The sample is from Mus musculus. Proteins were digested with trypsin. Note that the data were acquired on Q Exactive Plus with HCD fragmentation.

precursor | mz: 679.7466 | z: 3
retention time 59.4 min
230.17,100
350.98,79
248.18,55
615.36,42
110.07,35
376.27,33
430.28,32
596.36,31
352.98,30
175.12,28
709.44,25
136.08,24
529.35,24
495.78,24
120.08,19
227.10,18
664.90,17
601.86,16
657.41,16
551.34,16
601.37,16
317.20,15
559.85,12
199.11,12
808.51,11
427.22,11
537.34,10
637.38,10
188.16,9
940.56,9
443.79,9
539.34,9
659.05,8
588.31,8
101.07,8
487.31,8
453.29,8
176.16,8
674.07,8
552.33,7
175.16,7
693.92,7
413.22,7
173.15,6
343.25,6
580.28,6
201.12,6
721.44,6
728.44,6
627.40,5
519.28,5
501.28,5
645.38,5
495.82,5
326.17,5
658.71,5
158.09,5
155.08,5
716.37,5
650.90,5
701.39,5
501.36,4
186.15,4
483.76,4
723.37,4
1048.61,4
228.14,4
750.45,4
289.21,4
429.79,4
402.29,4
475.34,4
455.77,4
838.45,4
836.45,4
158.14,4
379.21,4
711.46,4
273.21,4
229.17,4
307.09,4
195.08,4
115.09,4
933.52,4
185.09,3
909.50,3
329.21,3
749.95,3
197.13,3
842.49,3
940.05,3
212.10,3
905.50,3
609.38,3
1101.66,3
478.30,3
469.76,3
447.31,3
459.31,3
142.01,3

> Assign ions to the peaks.
tag ion 230.17, b7++ 615.36, y1 376.27, y3 596.36, y4 709.44, imm(Y) 136.08, b8++ 664.90, b6++ 551.34, y5 808.51, b4++ 443.79, y2 539.34, imm(Q) 101.07, b5++ 487.31, precursor-NH3+++ 674.07, b1 343.25, b9++ 721.44, b10++ isotope 750.45, b10++ 749.95, b6 1101.66, b5-H2O++ 478.30

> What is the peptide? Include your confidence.
(tmt)-LK(tmt)GESQQVLGYK(tmt) (0.99)

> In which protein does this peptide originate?
Utrophin (Utrn, E9Q6R7), residues 2079 to 2090.

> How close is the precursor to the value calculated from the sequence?
The error is -2.9 ppm relative to the theoretical m/z of 679.7486.